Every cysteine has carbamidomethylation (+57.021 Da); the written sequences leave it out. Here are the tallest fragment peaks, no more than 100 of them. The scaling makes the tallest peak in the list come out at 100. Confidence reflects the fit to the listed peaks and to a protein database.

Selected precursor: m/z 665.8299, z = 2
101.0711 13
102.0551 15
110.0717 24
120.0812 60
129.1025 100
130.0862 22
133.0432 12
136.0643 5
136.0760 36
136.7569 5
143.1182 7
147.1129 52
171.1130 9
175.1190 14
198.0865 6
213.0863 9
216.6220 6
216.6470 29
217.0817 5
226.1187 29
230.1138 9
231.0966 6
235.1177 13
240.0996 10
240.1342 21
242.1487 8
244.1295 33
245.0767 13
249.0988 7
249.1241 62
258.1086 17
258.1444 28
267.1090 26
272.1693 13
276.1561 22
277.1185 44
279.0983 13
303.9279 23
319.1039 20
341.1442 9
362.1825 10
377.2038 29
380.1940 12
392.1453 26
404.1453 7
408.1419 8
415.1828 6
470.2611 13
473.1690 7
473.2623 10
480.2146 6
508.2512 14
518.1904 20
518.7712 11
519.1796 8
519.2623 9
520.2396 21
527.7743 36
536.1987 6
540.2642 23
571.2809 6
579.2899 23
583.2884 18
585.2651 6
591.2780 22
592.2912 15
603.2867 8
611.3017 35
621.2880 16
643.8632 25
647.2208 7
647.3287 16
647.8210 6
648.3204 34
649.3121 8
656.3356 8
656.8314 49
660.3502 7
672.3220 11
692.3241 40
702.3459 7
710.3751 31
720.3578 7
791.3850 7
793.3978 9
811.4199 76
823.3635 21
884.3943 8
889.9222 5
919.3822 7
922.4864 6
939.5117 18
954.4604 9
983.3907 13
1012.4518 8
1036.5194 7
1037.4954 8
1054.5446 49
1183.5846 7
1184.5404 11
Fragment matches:
147.1129,y1
276.1561,y2
377.2038,y3
540.2642,y4
611.3017,y5
710.3751,y6
811.4199,y7
939.5117,y8
470.2611,y8^2
1054.5446,y9
527.7743,y9^2
1183.5846,y10
592.2912,y10^2
277.1185,b2
392.1453,b3
520.2396,b4
621.2880,b5
720.3578,b6
791.3850,b7
954.4604,b8
1184.5404,b10
129.1025,y1-H2O
130.0862,y1-NH3
258.1444,y2-H2O
922.4864,y8-NH3
1036.5194,y9-H2O
518.7712,y9-H2O^2
519.2623,y9-NH3^2
583.2884,y10-H2O^2
702.3459,b6-H2O
1037.4954,b9-H2O
249.1241,a2
656.8314,prec-H2O^2
143.1182,VA-CO internal
171.1130,VA internal
213.0863,TE-H2O internal
217.0817,ED-CO internal
231.0966,TE internal
244.1295,DK internal
245.0767,ED internal
102.0551,Imm-E
120.0812,Imm-F
136.0760,Imm-Y
Shortlist:
1) FEDKTVAYTEK - 0.99
Chemical formula: C60H91N13O21; Calculated mass: 1329.6452 Da; Share of listed intensity explained: 59%; Cleavages seen: 10 of 10; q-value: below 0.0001; Protein match: Protein disulfide-isomerase A3 (Pdia3, P27773); Taxon: Mus musculus; Stretches of unproven order: none

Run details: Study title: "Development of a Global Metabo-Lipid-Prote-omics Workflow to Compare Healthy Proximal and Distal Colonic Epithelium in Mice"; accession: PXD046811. Source species: Mus musculus. Sample conditions: genotype: wild type; health: healthy. Digest: trypsin. Recorded with HCD fragmentation (instrument: Q Exactive HF-X).